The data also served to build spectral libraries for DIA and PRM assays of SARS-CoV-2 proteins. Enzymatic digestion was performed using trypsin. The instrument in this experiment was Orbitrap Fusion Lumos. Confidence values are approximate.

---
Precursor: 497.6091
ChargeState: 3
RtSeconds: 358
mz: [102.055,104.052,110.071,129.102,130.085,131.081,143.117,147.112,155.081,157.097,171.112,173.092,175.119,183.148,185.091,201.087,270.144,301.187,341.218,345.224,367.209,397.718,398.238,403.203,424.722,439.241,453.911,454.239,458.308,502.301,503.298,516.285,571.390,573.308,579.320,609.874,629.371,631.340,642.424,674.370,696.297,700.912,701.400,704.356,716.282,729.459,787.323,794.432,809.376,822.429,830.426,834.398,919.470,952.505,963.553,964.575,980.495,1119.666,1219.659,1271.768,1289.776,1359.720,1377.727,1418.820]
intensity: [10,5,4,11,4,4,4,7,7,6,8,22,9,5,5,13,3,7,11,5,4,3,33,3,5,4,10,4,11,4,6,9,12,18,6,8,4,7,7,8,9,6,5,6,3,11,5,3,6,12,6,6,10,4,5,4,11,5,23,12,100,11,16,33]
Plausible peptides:
- IGTPTRPC[+57.0215]PLPPGK, 99%
Precursor error: -1.4 ppm
Explained intensity: 23%
Cleavages seen: 7 of 13
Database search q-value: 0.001
Measured neutral mass: 1489.805 Da
Order not fixed by the main ion series: P4-P9, P12-G13
Marked peaks:
y1-H2O: 129.102
y1-NH3: 130.085
a2: 143.117
y1: 147.112
b2: 171.112
y3: 301.187
y4: 398.238
y8-NH3++: 424.722
a9: 952.505
b9: 980.495
y11: 1219.659
y13-H2O: 1359.720
y13: 1377.727
Probably mixed in: AEAVRPHSALLAVR (3+, m/z 497.29): y1 175.119, b2 201.087, y3 345.224, y4 458.308, y5 571.390, y6 642.424, y7 729.459, b9 919.470, y10 1119.666, y12 1289.776, y13 1418.820